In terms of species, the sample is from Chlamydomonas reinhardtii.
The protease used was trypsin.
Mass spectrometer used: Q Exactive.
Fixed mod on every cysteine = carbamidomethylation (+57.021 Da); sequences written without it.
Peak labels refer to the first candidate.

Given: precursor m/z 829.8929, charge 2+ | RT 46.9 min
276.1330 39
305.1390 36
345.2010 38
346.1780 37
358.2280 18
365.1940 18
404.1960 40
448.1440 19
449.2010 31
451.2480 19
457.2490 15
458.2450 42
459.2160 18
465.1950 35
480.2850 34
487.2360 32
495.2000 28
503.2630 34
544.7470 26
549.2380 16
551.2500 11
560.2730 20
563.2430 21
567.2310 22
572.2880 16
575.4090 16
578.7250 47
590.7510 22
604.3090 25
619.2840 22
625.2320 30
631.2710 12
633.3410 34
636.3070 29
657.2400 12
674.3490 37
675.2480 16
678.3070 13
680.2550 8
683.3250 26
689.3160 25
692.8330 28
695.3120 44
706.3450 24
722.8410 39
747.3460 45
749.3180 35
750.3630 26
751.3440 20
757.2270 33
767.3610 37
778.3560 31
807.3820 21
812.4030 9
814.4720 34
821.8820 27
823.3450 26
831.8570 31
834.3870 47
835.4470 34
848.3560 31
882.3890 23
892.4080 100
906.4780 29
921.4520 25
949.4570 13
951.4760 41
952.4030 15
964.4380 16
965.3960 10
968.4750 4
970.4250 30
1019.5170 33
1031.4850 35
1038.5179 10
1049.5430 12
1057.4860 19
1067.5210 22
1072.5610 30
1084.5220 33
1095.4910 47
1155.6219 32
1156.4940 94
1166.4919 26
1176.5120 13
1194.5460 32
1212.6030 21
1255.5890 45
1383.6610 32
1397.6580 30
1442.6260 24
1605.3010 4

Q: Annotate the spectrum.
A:
* 276.13 = b2+
* 404.20 = b3+
* 503.26 = b4+
* 604.31 = b5+
* 619.28 = y11-H2O++
* 678.31 = y6+
* 683.33 = y12-H2O++
* 747.35 = y13-H2O++
* 767.36 = b6+
* 882.39 = b7+
* 892.41 = y8+
* 964.44 = b8-NH3+
* 1095.49 = b9-NH3+
* 1255.59 = y11+
* 1383.66 = y12+

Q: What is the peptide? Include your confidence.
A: FQQVTYDVMDVDAK
Reliability: very high

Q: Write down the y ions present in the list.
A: y6, y8, y11 and y12.

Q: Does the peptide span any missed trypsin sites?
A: Zero missed sites.

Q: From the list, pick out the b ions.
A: b2, b3, b4, b5, b6 and b7.